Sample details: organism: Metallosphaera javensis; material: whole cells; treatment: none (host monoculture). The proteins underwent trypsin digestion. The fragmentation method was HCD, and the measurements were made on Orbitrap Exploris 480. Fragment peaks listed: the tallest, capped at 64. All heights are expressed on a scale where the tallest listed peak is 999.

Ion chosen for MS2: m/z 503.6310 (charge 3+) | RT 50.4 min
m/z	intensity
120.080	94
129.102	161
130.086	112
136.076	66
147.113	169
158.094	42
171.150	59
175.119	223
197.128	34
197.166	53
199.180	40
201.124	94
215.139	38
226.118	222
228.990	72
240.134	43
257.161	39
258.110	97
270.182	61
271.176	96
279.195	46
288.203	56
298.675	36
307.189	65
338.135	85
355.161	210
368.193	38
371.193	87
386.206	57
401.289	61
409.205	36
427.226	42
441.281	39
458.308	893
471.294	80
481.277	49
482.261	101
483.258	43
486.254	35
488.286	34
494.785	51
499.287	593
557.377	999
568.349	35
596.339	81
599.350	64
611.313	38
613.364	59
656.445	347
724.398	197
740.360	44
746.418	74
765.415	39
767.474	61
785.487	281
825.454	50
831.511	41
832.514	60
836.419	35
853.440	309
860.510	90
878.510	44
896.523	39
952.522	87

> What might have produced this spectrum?
KQEIPQEVVGLLR (high)

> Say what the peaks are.
y1	175.119
y2	288.203
y3	401.289
y4	458.308
y5	557.377
y5^2	279.195
y6	656.445
y7	785.487
b2	257.161
b3	386.206
b4	499.287
b5	596.339
b5^2	298.675
b6	724.398
b7	853.440
b7^2	427.226
y1-NH3	158.094
y2-NH3	271.176
y4-NH3	441.281
y7-H2O	767.474
y8-NH3	896.523
b2-NH3	240.134
b2-H2O^2	120.080
b3-H2O	368.193
b4-H2O	481.277
b4-NH3	482.261
b7-NH3	836.419
a4	471.294
a5	568.349
int(PQ)	226.118
int(QE)	258.110
int(VGL)	270.182
int(PQE)	355.161
int(QEI)	371.193

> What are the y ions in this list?
y1, y2, y3, y4, y5, y6 and y7.

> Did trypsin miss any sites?
1 missed, following K1.